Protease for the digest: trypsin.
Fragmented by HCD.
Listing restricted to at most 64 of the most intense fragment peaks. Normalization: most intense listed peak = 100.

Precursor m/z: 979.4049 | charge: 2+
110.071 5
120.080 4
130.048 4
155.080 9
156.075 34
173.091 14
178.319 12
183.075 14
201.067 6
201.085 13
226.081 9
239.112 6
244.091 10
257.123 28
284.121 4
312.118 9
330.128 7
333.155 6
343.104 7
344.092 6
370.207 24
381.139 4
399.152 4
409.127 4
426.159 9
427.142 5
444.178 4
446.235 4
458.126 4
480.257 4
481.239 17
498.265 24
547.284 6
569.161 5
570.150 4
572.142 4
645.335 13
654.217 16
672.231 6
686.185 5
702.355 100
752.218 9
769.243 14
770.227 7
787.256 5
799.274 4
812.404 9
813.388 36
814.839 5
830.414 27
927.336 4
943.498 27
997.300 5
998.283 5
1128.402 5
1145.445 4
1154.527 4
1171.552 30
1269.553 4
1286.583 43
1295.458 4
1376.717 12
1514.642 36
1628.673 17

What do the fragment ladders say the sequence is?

The 2+ precursor ion, m/z 979.4049, has neutral mass 1956.795 Da.

Reading from the C-terminal end, the y series starts at water plus a proton (19.018):
y1 156.075: +137.057 = H
y2 257.123: +101.048 = T
y3 370.207: +113.084 = L/I
y4 498.265: +128.058 = Q
y5 645.335: +147.070 = F
y6 702.355: +57.020 = G
y7 830.414: +128.059 = Q
y8 943.498: +113.084 = L/I
y9 1171.552: +228.054 = C(+125.05)
y10 1286.583: +115.031 = D
y11 1514.642: +228.059 = C(+125.05)
y12 1628.673: +114.031 = N
Final y -> MH+: 329.13 = a stretch of undetermined residues

The b-ion series, read from the N-terminus, with a start of 1.007 (one proton):
b2 201.085: +200.078 = a gap (could be A + E, in either order)
b3 330.128: +129.043 = E
b4 444.178: +114.050 = N
b5 672.231: +228.053 = C(+125.05)
b6 787.256: +115.025 = D
b8 1128.402: +341.146 = a gap (could be C(+125.05) + L/I, in either order)

Together the steps give [gap 200.078]ENC[Nethylmaleimide]DC[Nethylmaleimide]LQGFQLTH, with each open stretch written as its mass. Leu and Ile weigh the same, so both are written L.

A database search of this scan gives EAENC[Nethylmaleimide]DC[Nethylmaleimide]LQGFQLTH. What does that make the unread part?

EA accounts for the 200.078 gap (calc. 200.080).
The peptide's calculated mass is 1956.798 Da.

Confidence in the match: very high, 99%
What each peak is: 156.08 y(1), 257.12 y(2), 370.21 y(3), 498.27 y(4), 645.34 y(5), 702.36 y(6), 830.41 y(7), 943.50 y(8), 1171.55 y(9), 1286.58 y(10), 1514.64 y(11), 1628.67 y(12), 814.84 y(12)^2+, 201.09 b(2), 330.13 b(3), 444.18 b(4), 672.23 b(5), 787.26 b(6), 1128.40 b(8), 239.11 y(2)-H2O, 480.26 y(4)-H2O, 481.24 y(4)-NH3, 812.40 y(7)-H2O, 813.39 y(7)-NH3, 1154.53 y(9)-NH3, 1269.55 y(10)-NH3, 183.08 b(2)-H2O, 312.12 b(3)-H2O, 426.16 b(4)-H2O, 427.14 b(4)-NH3, 654.22 b(5)-H2O, 769.24 b(6)-H2O, 770.23 b(6)-NH3, 997.30 b(7)-H2O, 998.28 b(7)-NH3, 1295.46 b(10)-H2O, 173.09 a(2), 226.08 EN-H2O internal, 244.09 EN internal, 333.16 QGF internal, 343.10 NC[Nethylmaleimide] internal, 344.09 C[Nethylmaleimide]D internal, 446.24 LQGF internal, 686.19 NC[Nethylmaleimide]DC[Nethylmaleimide] internal, 110.07 Imm-H, 120.08 Imm-F